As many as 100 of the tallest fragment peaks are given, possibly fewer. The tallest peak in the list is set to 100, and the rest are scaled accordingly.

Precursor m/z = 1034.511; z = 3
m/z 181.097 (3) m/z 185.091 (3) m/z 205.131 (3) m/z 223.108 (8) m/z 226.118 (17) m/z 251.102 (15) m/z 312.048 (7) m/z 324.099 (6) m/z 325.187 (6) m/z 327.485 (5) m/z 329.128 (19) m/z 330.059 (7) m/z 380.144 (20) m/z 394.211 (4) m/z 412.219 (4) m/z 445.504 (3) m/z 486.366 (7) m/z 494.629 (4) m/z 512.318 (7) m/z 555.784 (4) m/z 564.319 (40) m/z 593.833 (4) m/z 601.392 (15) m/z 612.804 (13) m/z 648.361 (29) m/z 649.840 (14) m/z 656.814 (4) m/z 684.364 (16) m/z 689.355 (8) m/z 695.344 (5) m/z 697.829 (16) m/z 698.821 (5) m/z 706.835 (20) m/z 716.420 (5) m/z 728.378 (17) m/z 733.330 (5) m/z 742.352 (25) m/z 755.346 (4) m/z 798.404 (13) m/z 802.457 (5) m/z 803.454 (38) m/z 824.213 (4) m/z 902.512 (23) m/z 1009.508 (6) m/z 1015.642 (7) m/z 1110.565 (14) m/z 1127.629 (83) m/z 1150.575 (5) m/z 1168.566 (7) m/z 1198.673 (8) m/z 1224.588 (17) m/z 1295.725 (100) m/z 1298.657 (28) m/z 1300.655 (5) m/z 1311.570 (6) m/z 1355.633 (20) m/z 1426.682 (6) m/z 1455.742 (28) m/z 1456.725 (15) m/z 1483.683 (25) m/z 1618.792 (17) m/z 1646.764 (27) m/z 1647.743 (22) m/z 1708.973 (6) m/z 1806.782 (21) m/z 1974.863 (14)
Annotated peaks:
| m/z | ion |
|---|---|
| 486.366 | y4+ |
| 601.392 | y5+ +D |
| 716.420 | y6+ +N[Deamidated] |
| 803.454 | y7+ +S |
| 902.512 | y8+ +V |
| 1127.629 | y10+ +PQ |
| 564.319 | y10++ |
| 1198.673 | y11+ +A |
| 1295.725 | y12+ +P |
| 648.361 | y12++ |
| 1455.742 | y13+ +C[Carbamidomethyl] |
| 728.378 | y13++ |
| 1618.792 | y14+ +Y |
| 512.318 | b4+ |
| 684.364 | b6+ +GD |
| 798.404 | b8+ +GG |
| 1009.508 | b10+ +PN |
| 1110.565 | b11+ +T |
| 555.784 | b11++ |
| 1224.588 | b13+ +GG |
| 612.804 | b13++ |
| 1355.633 | b14+ +M |
| 706.835 | b15++ +G |
| 1483.683 | b16+ +A |
| 742.352 | b16++ |
| 1646.764 | b17+ +Y |
| 1806.782 | b18+ +C[Carbamidomethyl] |
| 1974.863 | b20+ +PA |
| 697.829 | b15-H2O++ |
| 226.118 | int. PQ |
| 324.099 | int. YC[Carbamidomethyl] |
| 325.187 | int. PQV |
| 329.128 | int. C[Carbamidomethyl]PA |
| 394.211 | int. PAPQ |
| 412.219 | int. PQVS |
Hits:
  RLLEGDGGPNTGGMGAYC[Carbamidomethyl]PAPQVSN[Deamidated]DLLLK | 0.99
Molecular formula: C132H213N37O45S2
Matched intensity: 75%
Backbone bonds with an ion: 18 of 29
From protein: Trifunctional purine biosynthetic protein adenosine-3 (GART, P22102)
Organism: Homo sapiens
Order taken from the database: R1-E4, G5-D6, P9-N10, P21-Q22, L27-K30

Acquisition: Origin (species): Homo sapiens. Sample details: material: cell lysate tryptic digest; method: 1D RP UHPLC-MS/MS, 600 min gradient. The digestion used trypsin. The experiment used HCD for fragmentation.